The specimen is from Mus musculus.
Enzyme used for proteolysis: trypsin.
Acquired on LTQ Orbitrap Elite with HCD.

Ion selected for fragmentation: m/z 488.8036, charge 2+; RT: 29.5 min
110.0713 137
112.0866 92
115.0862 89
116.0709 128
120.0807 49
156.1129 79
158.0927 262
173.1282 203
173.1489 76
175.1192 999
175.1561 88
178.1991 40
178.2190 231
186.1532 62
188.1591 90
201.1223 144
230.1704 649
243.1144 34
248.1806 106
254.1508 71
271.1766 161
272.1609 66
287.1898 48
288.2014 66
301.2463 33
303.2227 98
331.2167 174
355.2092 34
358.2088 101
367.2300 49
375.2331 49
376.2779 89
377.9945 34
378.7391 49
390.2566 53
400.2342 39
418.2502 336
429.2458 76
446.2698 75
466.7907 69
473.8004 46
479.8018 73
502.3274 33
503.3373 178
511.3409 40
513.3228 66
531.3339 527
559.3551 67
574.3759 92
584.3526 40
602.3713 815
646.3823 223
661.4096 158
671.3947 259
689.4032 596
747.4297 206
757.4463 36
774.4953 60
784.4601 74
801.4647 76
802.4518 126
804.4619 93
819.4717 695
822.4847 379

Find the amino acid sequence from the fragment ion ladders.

The 2+ precursor at m/z 488.8036 corresponds to a neutral mass of 975.593 Da.

Reading the y ions from the C-terminus, with water plus a proton (19.018) as the start:
y1 175.1192: +156.1014 = R
y2 288.2014: +113.0822 = L/I
y3 375.2331: +87.0317 = S
y4 446.2698: +71.0367 = A
y5 559.3551: +113.0853 = L/I
y6 646.3823: +87.0272 = S
Taking the last y ion from MH+ leaves 330.22 = T with the terminal +229.16

Take a proton (1.007) as the start and read the b series from the N-terminus:
b1 331.2167: +330.2094 = T with the terminal +229.16
b2 418.2502: +87.0335 = S
b3 531.3339: +113.0837 = L/I
b4 602.3713: +71.0374 = A
b5 689.4032: +87.0319 = S
MH+ less water exceeds the last b ion by 269.19, corresponding to a gap consistent with L/I + R

The peptide assignment is (+229.16)-TSLASLR, for which the calculated mass is 975.592 Da. The mass differences alone cannot distinguish L from I.

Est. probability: 95%
Identified fragments:
immonium R-17	112.0866
y1-17	158.0927
internal-SL-28	173.1282
y1	175.1192
internal-SL	201.1223
cleaved tag	230.1704
internal-SLA-18	254.1508
y2-17	271.1766
internal-SLA	272.1609
y2	288.2014
a1	303.2227
b1	331.2167
y3-17	358.2088
y3	375.2331
a2	390.2566
b2-18	400.2342
b2	418.2502
y4-17	429.2458
y4	446.2698
parent-18^2	479.8018
a3	503.3373
b3-18	513.3228
b3	531.3339
y5	559.3551
a4	574.3759
b4-18	584.3526
b4	602.3713
y6	646.3823
a5	661.4096
b5-18	671.3947
b5	689.4032